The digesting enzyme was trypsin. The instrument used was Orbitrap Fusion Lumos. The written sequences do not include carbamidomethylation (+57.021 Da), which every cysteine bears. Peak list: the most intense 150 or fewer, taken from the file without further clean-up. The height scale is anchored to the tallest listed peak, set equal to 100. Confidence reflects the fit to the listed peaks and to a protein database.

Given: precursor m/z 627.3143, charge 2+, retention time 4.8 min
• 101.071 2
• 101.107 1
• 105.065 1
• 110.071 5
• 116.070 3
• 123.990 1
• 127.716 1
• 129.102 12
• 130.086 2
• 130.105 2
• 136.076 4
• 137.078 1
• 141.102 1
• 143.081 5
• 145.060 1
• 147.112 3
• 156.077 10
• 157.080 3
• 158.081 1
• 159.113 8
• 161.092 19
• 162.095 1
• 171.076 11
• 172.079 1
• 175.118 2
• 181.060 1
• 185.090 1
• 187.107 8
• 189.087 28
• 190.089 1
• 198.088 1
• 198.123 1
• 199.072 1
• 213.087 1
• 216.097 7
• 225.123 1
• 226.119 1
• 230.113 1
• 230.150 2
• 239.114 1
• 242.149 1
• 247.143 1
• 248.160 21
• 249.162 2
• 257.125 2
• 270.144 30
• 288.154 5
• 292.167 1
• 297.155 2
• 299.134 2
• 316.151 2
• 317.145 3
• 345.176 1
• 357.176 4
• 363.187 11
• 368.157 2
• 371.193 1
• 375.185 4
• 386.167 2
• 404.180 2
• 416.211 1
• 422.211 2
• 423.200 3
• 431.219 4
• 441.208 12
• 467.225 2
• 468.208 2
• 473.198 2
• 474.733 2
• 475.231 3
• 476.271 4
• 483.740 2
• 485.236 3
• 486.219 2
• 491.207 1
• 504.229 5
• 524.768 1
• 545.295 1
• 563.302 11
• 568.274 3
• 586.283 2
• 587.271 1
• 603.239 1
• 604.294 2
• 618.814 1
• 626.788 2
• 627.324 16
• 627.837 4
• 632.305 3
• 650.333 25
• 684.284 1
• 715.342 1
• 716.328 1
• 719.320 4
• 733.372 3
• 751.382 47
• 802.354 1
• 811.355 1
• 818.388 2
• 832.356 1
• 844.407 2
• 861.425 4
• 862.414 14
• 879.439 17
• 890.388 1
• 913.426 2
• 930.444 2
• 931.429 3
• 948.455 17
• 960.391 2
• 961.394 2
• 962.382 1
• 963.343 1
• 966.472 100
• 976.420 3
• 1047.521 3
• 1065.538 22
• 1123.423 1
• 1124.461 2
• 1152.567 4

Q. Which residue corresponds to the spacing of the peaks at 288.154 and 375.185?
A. The interval measures 87.031 and matches serine (S), residue mass 87.032.

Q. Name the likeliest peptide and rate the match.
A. TSVSQTSSLDTK (0.99)

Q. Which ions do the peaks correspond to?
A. 101.071 -> Imm-Q, 101.107 -> Imm-K, 129.102 -> y1-H2O, 130.086 -> y1-NH3, 130.105 -> y1-H2O iso1, 147.112 -> y1, 159.113 -> internal-SV-CO, 161.092 -> a2, 162.095 -> a2 iso1, 171.076 -> b2-H2O, 172.079 -> b2-H2O iso1, 187.107 -> internal-SV, 189.087 -> b2, 190.089 -> b2 iso1, 198.088 -> internal-SQ-H2O, 216.097 -> internal-SQ, 230.113 -> internal-QT, 230.150 -> y2-H2O, 248.160 -> y2, 249.162 -> y2 iso1, 270.144 -> b3-H2O, 288.154 -> b3, 299.134 -> internal-SQT-H2O, 316.151 -> internal-SLD, 317.145 -> internal-SQT, 345.176 -> y3-H2O, 357.176 -> b4-H2O, 363.187 -> y3, 375.185 -> b4, 404.180 -> internal-SQTS, 416.211 -> internal-VSQT, 431.219 -> y8-H2O++, 474.733 -> y9-H2O++, 475.231 -> y9-NH3++, 476.271 -> y4, 483.740 -> y9++, 485.236 -> b5-H2O, 486.219 -> b5-NH3, 545.295 -> y5-H2O, 563.302 -> y5, 568.274 -> y11-NH3++, 586.283 -> b6-H2O, 587.271 -> b6-NH3, 604.294 -> b6, 650.333 -> y6, 733.372 -> y7-H2O, 751.382 -> y7, 861.425 -> y8-H2O, 862.414 -> y8-NH3, 879.439 -> y8, 948.455 -> y9-H2O, 966.472 -> y9, 1047.521 -> y10-H2O, 1065.538 -> y10, 1152.567 -> y11